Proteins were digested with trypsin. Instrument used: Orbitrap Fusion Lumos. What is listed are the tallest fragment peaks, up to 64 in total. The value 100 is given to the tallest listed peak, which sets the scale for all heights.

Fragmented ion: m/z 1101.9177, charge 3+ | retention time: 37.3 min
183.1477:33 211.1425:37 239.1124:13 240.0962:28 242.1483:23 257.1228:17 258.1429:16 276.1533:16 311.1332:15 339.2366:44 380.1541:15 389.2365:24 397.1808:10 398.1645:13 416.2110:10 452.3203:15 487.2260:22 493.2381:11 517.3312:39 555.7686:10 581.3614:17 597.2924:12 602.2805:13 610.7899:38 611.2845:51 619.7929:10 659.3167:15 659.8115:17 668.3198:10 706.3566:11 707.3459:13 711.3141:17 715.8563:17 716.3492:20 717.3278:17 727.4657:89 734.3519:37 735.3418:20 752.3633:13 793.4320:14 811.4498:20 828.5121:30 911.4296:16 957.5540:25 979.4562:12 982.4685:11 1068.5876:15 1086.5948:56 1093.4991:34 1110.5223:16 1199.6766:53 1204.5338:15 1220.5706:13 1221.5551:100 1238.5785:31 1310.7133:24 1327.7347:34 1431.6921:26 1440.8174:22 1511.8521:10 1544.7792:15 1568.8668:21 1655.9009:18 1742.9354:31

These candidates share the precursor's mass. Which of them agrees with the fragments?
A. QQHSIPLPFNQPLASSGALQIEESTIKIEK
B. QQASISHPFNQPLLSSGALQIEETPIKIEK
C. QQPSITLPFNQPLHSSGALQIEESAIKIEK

QQASISHPFNQPLLSSGALQIEETPIKIEK, listed as B. b and y ions matched to peaks: 4 for A, 21 for B and 4 for C.

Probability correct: 99%
Fragment matches:
  1221.5551 b11-NH3
  727.4657 y6
  1086.5948 y9
  1199.6766 y10
  611.2845 b11-NH3²⁺
  339.2366 internal PIK
  517.3312 y4
  610.7899 b11-H2O²⁺
  211.1425 internal PL
  734.3519 b7-H2O
  1327.7347 y11
  1093.4991 b10-NH3
  183.1477 internal PL-CO
  1238.5785 b11
  1742.9354 y16
  828.5121 y7
  240.0962 b2-NH3
  1431.6921 b13-NH3
  957.5540 y8
  1310.7133 y11-NH3
  389.2365 y3
  242.1483 internal LQ
  487.2260 internal PFNQ
  1440.8174 y12
  1568.8668 y14
  716.3492 b13-NH3²⁺
  735.3418 b7-NH3
  1655.9009 y15
  257.1228 b2
  659.8115 b12-NH3²⁺
  715.8563 b13-H2O²⁺
  581.3614 internal PIKIE
  258.1429 y2-H2O
  1110.5223 b10
  276.1533 y2
  452.3203 internal PIKI
  311.1332 b3-NH3
  1544.7792 b14-NH3
  1068.5876 y9-H2O
  659.3167 b12-H2O²⁺
  752.3633 b7
  239.1124 b2-H2O
  398.1645 b4-NH3
  1220.5706 b11-H2O
  979.4562 b9-NH3
  597.2924 b6-H2O
  619.7929 b11²⁺
  555.7686 b10²⁺
  397.1808 b4-H2O
  668.3198 b12²⁺
  1511.8521 y13